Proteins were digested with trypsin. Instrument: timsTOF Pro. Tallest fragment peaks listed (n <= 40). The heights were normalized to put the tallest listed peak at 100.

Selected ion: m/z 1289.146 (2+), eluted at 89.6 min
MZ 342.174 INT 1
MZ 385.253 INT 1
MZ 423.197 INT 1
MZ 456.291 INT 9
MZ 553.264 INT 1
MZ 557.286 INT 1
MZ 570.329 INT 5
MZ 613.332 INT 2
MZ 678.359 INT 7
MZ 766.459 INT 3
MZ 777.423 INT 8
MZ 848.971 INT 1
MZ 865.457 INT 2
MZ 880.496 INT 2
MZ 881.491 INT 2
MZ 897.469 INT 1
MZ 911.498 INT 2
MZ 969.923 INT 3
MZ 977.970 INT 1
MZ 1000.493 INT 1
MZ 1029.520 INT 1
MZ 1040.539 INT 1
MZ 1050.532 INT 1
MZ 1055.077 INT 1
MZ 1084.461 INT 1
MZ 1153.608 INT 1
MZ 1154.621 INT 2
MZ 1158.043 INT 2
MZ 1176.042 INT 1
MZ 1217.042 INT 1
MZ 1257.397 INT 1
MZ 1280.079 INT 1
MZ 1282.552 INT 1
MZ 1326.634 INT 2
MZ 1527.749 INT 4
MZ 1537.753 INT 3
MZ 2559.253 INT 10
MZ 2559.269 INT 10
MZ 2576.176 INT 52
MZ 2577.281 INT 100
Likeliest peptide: FFQVGVVSWGTTDIC(+57.02)NPVNPALR, strong
Modifications: carbamidomethylation on C15; Elemental formula: C117H177N31O33S; Theoretical neutral mass: 2576.2846 Da; Share of listed intensity explained: 59%; Bond coverage: 10 of 22; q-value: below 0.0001; Source protein: C3/C5 convertase (si:ch1073-280e3.1, A0A8C9ZQZ6); Protein positions: 713-735; Precursor neutral mass: 2576.277 Da; Order not fixed by the main ion series: F1-Q3, V4-V6, S8-W9, G10-D13, P17-V18, P20-R23
Matched peaks: 456.29 y4, 570.33 y5, 766.46 y7, 880.50 y8, 1040.54 y9, 1153.61 y10, 1527.75 y14, 423.20 b3, 678.36 b6, 777.42 b7, 1050.53 b9, 1537.75 b14, 2577.28 prec, 1154.62 y10 iso1